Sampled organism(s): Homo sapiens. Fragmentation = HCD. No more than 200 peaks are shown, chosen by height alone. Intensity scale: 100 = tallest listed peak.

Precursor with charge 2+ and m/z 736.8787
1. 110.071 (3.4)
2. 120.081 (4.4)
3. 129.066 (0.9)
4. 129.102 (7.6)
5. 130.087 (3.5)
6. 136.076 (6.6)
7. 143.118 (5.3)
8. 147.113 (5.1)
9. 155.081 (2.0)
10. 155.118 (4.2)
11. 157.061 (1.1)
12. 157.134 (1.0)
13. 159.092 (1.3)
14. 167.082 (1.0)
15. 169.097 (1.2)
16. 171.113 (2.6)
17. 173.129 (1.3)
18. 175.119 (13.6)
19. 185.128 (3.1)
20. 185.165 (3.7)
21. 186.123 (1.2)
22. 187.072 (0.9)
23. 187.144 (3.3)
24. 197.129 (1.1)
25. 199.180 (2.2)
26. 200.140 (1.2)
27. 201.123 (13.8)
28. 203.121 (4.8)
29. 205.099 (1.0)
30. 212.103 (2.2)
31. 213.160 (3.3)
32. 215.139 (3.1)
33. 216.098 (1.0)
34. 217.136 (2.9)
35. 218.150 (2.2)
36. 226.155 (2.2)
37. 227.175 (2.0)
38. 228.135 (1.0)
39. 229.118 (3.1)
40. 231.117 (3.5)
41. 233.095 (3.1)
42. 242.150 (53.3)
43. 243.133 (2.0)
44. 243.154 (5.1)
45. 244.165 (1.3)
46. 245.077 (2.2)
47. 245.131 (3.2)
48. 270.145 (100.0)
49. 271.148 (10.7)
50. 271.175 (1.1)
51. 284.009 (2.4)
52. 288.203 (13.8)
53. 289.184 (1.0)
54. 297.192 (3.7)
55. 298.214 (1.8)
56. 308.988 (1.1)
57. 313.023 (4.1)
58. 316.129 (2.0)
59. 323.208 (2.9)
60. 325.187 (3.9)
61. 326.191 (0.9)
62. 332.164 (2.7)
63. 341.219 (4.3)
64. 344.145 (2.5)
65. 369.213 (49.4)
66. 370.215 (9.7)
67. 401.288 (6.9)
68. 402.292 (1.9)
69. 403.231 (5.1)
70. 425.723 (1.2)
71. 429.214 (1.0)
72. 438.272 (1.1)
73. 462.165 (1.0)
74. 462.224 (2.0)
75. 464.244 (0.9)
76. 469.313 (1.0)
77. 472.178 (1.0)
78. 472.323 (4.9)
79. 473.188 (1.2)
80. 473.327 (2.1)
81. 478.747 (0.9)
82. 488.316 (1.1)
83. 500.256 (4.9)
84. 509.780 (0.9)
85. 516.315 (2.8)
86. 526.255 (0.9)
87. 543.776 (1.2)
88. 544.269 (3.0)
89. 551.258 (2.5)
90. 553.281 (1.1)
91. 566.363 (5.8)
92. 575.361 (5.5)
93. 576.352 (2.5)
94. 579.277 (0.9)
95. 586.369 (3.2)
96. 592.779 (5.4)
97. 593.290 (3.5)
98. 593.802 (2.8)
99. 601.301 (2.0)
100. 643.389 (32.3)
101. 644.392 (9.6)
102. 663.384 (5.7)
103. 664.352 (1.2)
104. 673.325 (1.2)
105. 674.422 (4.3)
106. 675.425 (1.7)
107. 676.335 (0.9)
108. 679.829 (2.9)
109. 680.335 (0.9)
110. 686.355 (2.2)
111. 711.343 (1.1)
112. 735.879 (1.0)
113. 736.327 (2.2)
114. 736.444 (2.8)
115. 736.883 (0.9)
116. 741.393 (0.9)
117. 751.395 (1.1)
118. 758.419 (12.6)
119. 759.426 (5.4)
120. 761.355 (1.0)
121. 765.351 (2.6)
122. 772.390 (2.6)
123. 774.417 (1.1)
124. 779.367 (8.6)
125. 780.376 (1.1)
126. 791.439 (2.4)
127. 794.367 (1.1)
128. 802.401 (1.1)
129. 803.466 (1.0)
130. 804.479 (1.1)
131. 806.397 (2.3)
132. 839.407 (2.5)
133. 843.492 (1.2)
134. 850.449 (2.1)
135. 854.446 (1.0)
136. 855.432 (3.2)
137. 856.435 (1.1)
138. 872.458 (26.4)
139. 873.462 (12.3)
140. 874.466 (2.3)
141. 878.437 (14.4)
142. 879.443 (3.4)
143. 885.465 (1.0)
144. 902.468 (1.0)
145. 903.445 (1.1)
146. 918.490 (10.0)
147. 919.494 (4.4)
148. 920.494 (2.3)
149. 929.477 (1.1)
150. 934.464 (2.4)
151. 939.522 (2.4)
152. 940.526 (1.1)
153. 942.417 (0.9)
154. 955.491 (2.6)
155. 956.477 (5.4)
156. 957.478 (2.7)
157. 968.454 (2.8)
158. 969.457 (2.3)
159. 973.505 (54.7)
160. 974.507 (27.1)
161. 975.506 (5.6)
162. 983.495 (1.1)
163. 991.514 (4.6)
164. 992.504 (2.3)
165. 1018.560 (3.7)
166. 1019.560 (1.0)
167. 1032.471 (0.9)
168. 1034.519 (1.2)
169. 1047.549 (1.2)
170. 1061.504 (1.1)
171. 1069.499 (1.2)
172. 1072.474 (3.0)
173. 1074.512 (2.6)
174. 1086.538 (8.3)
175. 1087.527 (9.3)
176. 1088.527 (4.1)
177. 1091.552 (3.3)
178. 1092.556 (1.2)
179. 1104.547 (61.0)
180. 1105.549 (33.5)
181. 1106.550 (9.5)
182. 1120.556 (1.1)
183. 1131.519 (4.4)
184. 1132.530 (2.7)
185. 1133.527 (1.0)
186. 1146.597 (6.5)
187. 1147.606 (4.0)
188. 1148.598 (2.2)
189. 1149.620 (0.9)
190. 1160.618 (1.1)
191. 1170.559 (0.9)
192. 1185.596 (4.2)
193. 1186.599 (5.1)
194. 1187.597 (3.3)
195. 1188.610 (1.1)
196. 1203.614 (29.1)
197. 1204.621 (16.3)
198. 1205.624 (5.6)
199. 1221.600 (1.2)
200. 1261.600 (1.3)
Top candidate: (+42.01)-GGIVMTNDGNAILR (prob. 99%)
PTMs: acetylation on the N-terminus
Chemical formula: C61H105N19O21S
Monoisotopic mass: 1471.7453 Da
Error: -1.7 ppm
Matched intensity: 69%
Bonds covered: 12 of 13
Order taken from the database: G1-G2
Peak assignments: 129.066: a2; 143.118: int(GI-28); 157.061: b2; 157.134: int(AI-28); 171.113: int(GI); 175.119: y1; 185.128: int(AI); 185.165: int(IV-28); 199.180: int(IL-28); 203.121: int(VM-28); 205.099: int(MT-28); 213.160: int(IV); 216.098: int(TN); 227.175: int(IL); 231.117: int(VM); 233.095: int(MT); 242.150: a3; 243.154: a3 iso1; 270.145: b3; 271.148: b3 iso1; 271.175: y2-17; 288.203: y2; 298.214: int(AIL); 332.164: int(VMT); 341.219: a4; 369.213: b4; 370.215: b4 iso1; 401.288: y3; 402.292: y3 iso1; 462.165: int(MTND); 472.323: y4; 473.327: y4 iso1; 478.747: y9-17^2; 500.256: b5; 543.776: y10-18^2; 544.269: y10-17^2; 586.369: y5; 593.802: y11-17^2; 601.301: b6; 643.389: y6; 644.392: y6 iso1; 736.883: prec^2; 741.393: y7-17; 758.419: y7; 759.426: y7 iso1; 854.446: y8-18; 855.432: y8-17; 856.435: y8-17 iso1; 872.458: y8; 873.462: y8 iso1; 874.466: y8 iso2; 955.491: y9-18; 956.477: y9-17; 957.478: y9-17 iso1; 973.505: y9; 974.507: y9 iso1; 975.506: y9 iso2; 1072.474: b11; 1086.538: y10-18; 1087.527: y10-17; 1088.527: y10-17 iso1; 1104.547: y10; 1105.549: y10 iso1; 1106.550: y10 iso2; 1185.596: y11-18; 1186.599: y11-17; 1187.597: y11-17 iso1; 1188.610: y11-17 iso2; 1203.614: y11; 1204.621: y11 iso1; 1205.624: y11 iso2